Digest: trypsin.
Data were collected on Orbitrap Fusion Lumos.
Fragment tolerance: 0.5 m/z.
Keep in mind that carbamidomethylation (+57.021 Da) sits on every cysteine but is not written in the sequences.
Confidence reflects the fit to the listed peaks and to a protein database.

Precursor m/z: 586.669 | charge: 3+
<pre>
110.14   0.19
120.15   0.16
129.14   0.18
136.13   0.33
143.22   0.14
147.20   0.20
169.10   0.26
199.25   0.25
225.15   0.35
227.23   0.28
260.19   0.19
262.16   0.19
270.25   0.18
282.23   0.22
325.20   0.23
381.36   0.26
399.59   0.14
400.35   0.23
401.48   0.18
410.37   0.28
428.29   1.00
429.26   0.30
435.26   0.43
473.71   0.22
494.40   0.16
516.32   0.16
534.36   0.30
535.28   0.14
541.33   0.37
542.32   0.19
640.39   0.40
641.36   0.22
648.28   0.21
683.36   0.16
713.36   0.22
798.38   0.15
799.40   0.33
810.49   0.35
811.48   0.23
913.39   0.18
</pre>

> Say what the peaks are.
m/z 147.20: y1 +K
m/z 260.19: y2 +L
m/z 428.29: y4 +PA
m/z 541.33: y5 +L
m/z 640.39: y6 +V
m/z 810.49: y8 +GL
m/z 225.15: b2 +HS
m/z 435.26: b4 +PL
m/z 534.36: b5 +V
m/z 648.28: b6 +N
m/z 129.14: y1-H2O
m/z 516.32: b5-H2O
m/z 494.40: b10-H2O(2+)
m/z 410.37: b8(2+) or y4-H2O
m/z 110.14: immonium H
m/z 429.26: y4 13C
m/z 535.28: b5 13C
m/z 641.36: y6 13C
m/z 811.48: y8 13C

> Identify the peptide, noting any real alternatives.
* HSPLVNNGEGLVLPALK (0.99)

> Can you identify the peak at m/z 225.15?
The peak at m/z 225.15 belongs to b2, i.e. the first 2 residues (HS), charge 1+.

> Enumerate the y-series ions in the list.
y1, y2, y4, y5, y6 and y8.

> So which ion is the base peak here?
The signal at m/z 428.29 is annotated y4: the last 4 residues (PALK), charge 1+.